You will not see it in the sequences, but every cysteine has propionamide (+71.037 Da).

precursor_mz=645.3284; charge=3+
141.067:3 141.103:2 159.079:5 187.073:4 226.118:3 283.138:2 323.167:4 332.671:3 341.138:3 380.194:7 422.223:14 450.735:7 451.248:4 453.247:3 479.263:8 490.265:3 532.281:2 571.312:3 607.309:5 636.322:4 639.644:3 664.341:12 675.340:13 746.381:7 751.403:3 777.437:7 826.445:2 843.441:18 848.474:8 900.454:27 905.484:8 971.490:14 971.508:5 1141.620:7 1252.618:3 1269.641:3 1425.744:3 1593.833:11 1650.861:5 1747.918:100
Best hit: GEPGPAGVQGLAGPAGEEGKR [high]
Elemental formula: C81H132N26O29
Monoisotopic mass: 1932.9654 Da
Precursor error: -1.0 ppm
Bonds covered: 11 of 20
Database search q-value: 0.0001
Stretches of unproven order: G1-E2, P5-A6, G7-V8, G10-L11, G16-R21
Marked peaks:
141.067 3 ?
141.103 2 ?
159.079 5 a2
187.073 4 b2
226.118 3 GPA internal
283.138 2 ?
323.167 4 ?
332.671 3 ?
341.138 3 ?
380.194 7 PGPAG internal
422.223 14 y8 2+
450.735 7 y9 2+
451.248 4 ?
453.247 3 PAGVQ internal
479.263 8 PGPAGV internal
490.265 3 ?
532.281 2 ?
571.312 3 y12 2+
607.309 5 ?
636.322 4 ?
639.644 3 precursor-NH3 3+
664.341 12 ?
675.340 13 y6
746.381 7 y7
751.403 3 ?
777.437 7 ?
826.445 2 ?
843.441 18 y8
848.474 8 ?
900.454 27 y9
905.484 8 ?
971.490 14 y10
971.508 5 ?
1141.620 7 ?
1252.618 3 y13-NH3
1269.641 3 y13
1425.744 3 y15
1593.833 11 y17
1650.861 5 y18
1747.918 100 y19

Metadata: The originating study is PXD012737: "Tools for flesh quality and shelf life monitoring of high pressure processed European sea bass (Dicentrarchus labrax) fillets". The biological source of the sample is Dicentrarchus labrax. Sample conditions: run type: pooled QC. Proteolytic enzyme: trypsin. Acquisition was done on TripleTOF 5600.